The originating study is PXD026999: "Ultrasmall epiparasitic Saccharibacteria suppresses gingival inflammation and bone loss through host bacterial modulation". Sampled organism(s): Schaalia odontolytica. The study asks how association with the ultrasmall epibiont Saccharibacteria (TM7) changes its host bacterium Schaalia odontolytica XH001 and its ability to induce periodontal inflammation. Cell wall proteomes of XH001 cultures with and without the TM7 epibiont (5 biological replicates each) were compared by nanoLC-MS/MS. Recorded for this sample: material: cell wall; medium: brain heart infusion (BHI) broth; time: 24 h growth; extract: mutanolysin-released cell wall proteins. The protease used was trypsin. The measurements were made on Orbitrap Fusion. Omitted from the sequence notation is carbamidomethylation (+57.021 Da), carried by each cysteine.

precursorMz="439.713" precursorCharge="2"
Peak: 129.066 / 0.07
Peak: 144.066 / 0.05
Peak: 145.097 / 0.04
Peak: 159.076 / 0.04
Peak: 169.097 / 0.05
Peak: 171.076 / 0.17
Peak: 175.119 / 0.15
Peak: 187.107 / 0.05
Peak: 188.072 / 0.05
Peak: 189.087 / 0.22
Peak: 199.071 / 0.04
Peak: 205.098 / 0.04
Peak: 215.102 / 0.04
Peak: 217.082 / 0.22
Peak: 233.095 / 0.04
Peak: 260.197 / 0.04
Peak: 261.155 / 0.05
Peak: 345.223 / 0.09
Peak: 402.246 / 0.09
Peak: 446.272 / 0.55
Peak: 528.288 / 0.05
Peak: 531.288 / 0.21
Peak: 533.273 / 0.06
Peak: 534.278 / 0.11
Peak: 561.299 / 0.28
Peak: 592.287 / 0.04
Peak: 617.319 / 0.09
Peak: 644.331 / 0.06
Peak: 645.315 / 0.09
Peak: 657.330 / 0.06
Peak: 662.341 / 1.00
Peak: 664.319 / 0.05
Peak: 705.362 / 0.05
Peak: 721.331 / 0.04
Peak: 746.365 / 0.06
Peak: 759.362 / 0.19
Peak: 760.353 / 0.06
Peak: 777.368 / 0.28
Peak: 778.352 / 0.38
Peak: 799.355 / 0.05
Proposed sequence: TDTDTGLR
Confidence: 99%
Also possible: -
Backbone bonds with an ion: 6 of 7 | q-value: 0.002 | Peptide ends: one end was not made by the enzyme | Order not fixed by the main ion series: G6-L7
Matched peaks:
Peak: 129.066 / 0.07 <?>
Peak: 144.066 / 0.05 <?>
Peak: 145.097 / 0.04 <?>
Peak: 159.076 / 0.04 <internal-TG>
Peak: 169.097 / 0.05 <?>
Peak: 171.076 / 0.17 <?>
Peak: 175.119 / 0.15 <y1>
Peak: 187.107 / 0.05 <?>
Peak: 188.072 / 0.05 <?>
Peak: 189.087 / 0.22 <a2>
Peak: 199.071 / 0.04 <b2-H2O>
Peak: 205.098 / 0.04 <?>
Peak: 215.102 / 0.04 <?>
Peak: 217.082 / 0.22 <b2>
Peak: 233.095 / 0.04 <?>
Peak: 260.197 / 0.04 <?>
Peak: 261.155 / 0.05 <?>
Peak: 345.223 / 0.09 <y3>
Peak: 402.246 / 0.09 <?>
Peak: 446.272 / 0.55 <y4>
Peak: 528.288 / 0.05 <?>
Peak: 531.288 / 0.21 <?>
Peak: 533.273 / 0.06 <?>
Peak: 534.278 / 0.11 <?>
Peak: 561.299 / 0.28 <y5>
Peak: 592.287 / 0.04 <?>
Peak: 617.319 / 0.09 <?>
Peak: 644.331 / 0.06 <y6-H2O>
Peak: 645.315 / 0.09 <y6-NH3>
Peak: 657.330 / 0.06 <?>
Peak: 662.341 / 1.00 <y6>
Peak: 664.319 / 0.05 <?>
Peak: 705.362 / 0.05 <?>
Peak: 721.331 / 0.04 <?>
Peak: 746.365 / 0.06 <?>
Peak: 759.362 / 0.19 <y7-H2O>
Peak: 760.353 / 0.06 <y7-NH3>
Peak: 777.368 / 0.28 <y7>
Peak: 778.352 / 0.38 <?>
Peak: 799.355 / 0.05 <?>